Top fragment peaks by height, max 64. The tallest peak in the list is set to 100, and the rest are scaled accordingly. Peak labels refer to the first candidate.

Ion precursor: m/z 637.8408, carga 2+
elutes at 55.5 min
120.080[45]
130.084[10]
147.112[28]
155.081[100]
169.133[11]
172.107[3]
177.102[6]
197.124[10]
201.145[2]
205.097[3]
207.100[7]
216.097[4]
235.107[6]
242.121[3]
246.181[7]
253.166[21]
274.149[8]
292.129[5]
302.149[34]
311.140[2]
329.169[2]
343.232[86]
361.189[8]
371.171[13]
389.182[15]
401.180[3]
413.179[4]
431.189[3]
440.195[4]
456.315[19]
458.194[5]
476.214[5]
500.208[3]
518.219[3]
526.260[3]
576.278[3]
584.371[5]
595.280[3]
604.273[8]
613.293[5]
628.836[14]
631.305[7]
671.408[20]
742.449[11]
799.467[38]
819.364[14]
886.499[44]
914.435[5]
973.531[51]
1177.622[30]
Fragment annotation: 147.112: y1 +K; 246.181: y2 +V; 343.232: y3 +P; 456.315: y4 +L; 584.371: y5 +Q; 671.408: y6 +S; 742.449: y7 +A; 799.467: y8 +G; 886.499: y9 +S; 973.531: y10 +S; 1177.622: y12 +GF; 155.081: b2 +PG; 302.149: b3 +F; 389.182: b4 +S; 476.214: b5 +S; 604.273: b7 +GA; 819.364: b9 +SQ; 130.084: y1-17; 371.171: b4-18; 914.435: b10-18; 361.189: a4; 576.278: a7; 628.836: prec-18(2+); 177.102: GF-28 internal; 205.097: GF internal; 216.097: SQ internal; 235.107: FS internal; 292.129: GFS internal; 120.080: Imm-F
Call: PGFSSGASQLPVK
How sure: 99%
PTMs: none
Theoretical neutral mass: 1273.6667 Da
Precursor mass error: +0.3 ppm
Matched intensity: 85%
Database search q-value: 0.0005
Precursor neutral mass: 1273.667 Da
Cleavage: one end was not made by the enzyme

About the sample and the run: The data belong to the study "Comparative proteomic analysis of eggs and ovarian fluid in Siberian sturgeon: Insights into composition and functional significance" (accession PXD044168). Source species: Acipenser baerii. Digestion enzyme: trypsin. Spectra from Orbitrap Exploris 480.